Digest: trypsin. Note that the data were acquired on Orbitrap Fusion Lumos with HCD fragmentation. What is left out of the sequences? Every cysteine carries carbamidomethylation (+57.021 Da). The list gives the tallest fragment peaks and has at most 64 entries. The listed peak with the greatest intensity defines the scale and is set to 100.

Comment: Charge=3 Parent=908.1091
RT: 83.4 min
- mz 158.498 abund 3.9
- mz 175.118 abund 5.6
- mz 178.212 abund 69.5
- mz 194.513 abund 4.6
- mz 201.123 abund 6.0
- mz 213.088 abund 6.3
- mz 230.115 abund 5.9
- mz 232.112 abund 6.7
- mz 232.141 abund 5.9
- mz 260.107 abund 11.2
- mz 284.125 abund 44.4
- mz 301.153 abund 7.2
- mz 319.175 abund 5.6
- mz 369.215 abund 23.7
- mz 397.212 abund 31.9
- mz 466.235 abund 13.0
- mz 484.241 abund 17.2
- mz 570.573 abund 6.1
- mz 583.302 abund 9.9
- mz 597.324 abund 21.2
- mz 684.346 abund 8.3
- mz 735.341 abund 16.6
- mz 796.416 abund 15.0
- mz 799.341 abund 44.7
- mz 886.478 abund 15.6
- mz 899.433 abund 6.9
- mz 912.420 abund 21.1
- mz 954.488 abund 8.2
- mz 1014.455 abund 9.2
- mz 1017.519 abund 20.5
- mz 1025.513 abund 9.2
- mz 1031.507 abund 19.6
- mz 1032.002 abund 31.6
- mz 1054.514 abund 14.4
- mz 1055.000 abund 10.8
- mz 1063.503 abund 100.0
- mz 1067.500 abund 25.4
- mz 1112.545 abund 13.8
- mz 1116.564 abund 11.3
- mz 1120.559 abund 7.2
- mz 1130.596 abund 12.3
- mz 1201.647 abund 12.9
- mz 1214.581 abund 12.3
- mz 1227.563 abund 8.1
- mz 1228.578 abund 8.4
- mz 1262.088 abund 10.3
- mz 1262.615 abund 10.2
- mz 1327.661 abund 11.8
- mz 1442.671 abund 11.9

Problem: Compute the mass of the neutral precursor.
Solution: The expression (m/z − 1.00728) × 3 evaluates to 2721.305 Da.

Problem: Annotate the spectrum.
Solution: 175.118 = y1 | 232.141 = y2 | 319.175 = y3 | 466.235 = y4 | 799.341 = y7 | 912.420 = y8 | 1025.513 = y9 | 1112.545 = y10 | 1227.563 = y11 | 1442.671 = y13 | 1063.503 = y18++ | 201.123 = b2 | 484.241 = b5 | 597.324 = b6 | 684.346 = b12++ | 735.341 = y7-CH4SO | 1031.507 = y18-CH4SO++ | 1054.514 = y18-H2O++ | 1055.000 = y18-NH3++ | 284.125 = internal-PDA | 583.302 = internal-PGK(+114.04)W | 1032.002 = y18-CH4SO++ 13C

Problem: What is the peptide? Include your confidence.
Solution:
1. LSPDAIPGK(+114.04)WTSQDSLLGM(+15.99)EFSGR 0.99

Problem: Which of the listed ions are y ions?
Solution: y1, y2, y3, y4, y7, y8, y9, y10, y11, y13 and y18.

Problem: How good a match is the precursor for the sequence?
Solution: The theoretical value, m/z 908.1096, yields a relative error of -0.5 ppm.

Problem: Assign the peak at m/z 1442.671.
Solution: m/z 1442.671 = y13; the last 13 residues (SQDSLLGMEFSGR), charge 1+.